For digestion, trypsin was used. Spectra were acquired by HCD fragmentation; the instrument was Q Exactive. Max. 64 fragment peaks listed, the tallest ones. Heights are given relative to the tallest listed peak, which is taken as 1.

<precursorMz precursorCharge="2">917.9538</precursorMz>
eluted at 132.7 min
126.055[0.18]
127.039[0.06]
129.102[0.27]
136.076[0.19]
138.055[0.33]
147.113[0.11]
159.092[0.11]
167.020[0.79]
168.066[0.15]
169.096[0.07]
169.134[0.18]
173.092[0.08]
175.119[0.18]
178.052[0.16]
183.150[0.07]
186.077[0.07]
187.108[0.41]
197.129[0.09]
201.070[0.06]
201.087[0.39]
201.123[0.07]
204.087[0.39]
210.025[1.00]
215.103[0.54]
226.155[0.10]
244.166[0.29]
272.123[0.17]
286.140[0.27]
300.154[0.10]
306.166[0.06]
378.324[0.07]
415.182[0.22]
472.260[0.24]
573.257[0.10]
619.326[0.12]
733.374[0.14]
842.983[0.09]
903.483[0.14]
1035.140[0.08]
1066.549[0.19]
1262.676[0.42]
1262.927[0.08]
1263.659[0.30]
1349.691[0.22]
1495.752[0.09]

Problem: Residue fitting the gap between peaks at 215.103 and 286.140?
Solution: Here the gap is 71.037, a match for alanine (A) with its residue mass of 71.037.

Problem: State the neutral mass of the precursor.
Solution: Subtract 1.00728 from the m/z and multiply the result by 2: 1833.893 Da.

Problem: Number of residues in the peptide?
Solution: Residue count: 17.

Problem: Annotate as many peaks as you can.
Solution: 147.113 is y1 +K | 244.166 is y2 +P | 472.260 is y4 +PM | 619.326 is y5 +F | 733.374 is y6 +N | 903.483 is y8 +GL | 1066.549 is y9 +Y | 1262.676 is y11 +PV | 1349.691 is y12 +S | 215.103 is b2 +DV | 286.140 is b3 +A | 415.182 is b4 +E | 573.257 is b6 +AS | 129.102 is y1-H2O | 226.155 is y2-H2O | 187.108 is a2 | 272.123 is internal AEA | 300.154 is internal VAE | 136.076 is imm Y

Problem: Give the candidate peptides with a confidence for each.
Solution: DVAEASPVYGLNFPMPK - confident

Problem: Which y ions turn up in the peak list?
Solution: y1, y2, y4, y5, y6, y8, y9, y11 and y12.

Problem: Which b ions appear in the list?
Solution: b2, b3, b4 and b6.